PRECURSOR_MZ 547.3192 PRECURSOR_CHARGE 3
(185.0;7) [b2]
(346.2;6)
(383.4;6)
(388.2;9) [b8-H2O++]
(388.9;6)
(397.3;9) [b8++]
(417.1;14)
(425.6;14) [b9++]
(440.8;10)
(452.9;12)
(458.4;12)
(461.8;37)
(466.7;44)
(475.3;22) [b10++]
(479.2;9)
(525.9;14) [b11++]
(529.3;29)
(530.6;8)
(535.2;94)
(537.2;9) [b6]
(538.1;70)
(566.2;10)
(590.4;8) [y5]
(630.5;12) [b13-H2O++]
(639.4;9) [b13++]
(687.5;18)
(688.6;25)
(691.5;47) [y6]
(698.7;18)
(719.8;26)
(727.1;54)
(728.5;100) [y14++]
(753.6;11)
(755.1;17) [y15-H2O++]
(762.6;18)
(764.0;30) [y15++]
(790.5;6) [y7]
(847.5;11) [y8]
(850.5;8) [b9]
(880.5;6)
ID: IATGHGQQGVTQVVLK(+4)
Confidence: 99%
Runners-up: nothing close
Modified residues: a SILAC label on K16; Calculated monoisotopic mass: 1638.9355 Da; Mass error: +0.2 ppm; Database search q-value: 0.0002; From protein: Host cell factor 1 (HCFC1, P51610); Neutral mass: 1638.936 Da; Stretches of unproven order: T3-G6, Q12-V13, V14-K16

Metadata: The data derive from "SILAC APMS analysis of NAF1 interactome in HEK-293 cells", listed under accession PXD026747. Organism: Homo sapiens. SILAC (light/medium/heavy) GFP-Trap IP, SDS-PAGE, ten gel slices, in-gel trypsin digestion, nanoLC on LTQ Orbitrap Elite, CID in ion trap. Recorded for this sample: strain: Flp-In T-REx 293; material: cells; time: 3 h induction. The proteins were cleaved with trypsin. Instrument: LTQ Orbitrap Elite. Fragment tolerance: 0.5 m/z.